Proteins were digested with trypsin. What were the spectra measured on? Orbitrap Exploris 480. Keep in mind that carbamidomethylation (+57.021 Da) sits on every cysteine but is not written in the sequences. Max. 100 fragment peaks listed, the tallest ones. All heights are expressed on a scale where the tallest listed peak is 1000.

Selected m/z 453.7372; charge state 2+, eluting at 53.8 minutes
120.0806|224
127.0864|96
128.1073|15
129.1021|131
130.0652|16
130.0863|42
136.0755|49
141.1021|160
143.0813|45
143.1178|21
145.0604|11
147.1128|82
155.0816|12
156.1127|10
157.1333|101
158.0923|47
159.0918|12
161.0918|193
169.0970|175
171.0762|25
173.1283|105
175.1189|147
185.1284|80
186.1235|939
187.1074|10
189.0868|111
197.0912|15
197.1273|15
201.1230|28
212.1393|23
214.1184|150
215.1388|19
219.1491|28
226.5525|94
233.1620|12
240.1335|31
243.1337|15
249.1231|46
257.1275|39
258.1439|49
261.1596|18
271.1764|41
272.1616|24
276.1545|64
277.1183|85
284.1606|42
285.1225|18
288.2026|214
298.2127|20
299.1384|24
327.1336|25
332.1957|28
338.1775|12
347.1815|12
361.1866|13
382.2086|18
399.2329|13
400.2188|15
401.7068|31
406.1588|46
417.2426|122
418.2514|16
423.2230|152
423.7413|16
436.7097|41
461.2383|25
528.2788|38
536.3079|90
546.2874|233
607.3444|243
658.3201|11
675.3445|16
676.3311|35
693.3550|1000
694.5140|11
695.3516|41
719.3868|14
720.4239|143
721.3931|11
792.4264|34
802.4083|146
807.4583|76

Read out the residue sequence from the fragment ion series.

The 2+ precursor at m/z 453.7372 corresponds to a neutral mass of 905.460 Da.

y series | from C-terminus | start H2O + H+ (19.018):
y1 175.1189: +156.1011 = R
y2 288.2026: +113.0837 = L/I
y3 417.2426: +129.0400 = E
y4 546.2874: +129.0448 = E
y5 693.3550: +147.0676 = F
y6 792.4264: +99.0714 = V
MH+ minus the last y ion: 114.04 = N

b series, N-terminal residue first, counted from a proton (1.007):
b2 214.1184: +213.1111 = perhaps G + R, or N + V (order unknown)
b3 361.1866: +147.0682 = F

Peptide match NVFEELR; calc. mass 905.461 Da. Caveat: nothing in these steps tells L from I.

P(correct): 99%
What each peak is: 120.08 immonium F, 158.09 y1-NH3+, 175.12 y1+, 186.12 a2+, 197.09 b2-NH3+, 214.12 b2+, 215.14 EL-CO internal, 243.13 EL internal, 249.12 FE-CO internal, 271.18 y2-NH3+, 277.12 FE internal, 288.20 y2+, 338.18 y5-H2O++, 347.18 y5++, 361.19 b3+, 399.23 y3-H2O+, 400.22 y3-NH3+, 406.16 FEE internal, 417.24 y3+, 528.28 y4-H2O+, 546.29 y4+, 675.34 y5-H2O+, 676.33 y5-NH3+, 693.36 y5+, 792.43 y6+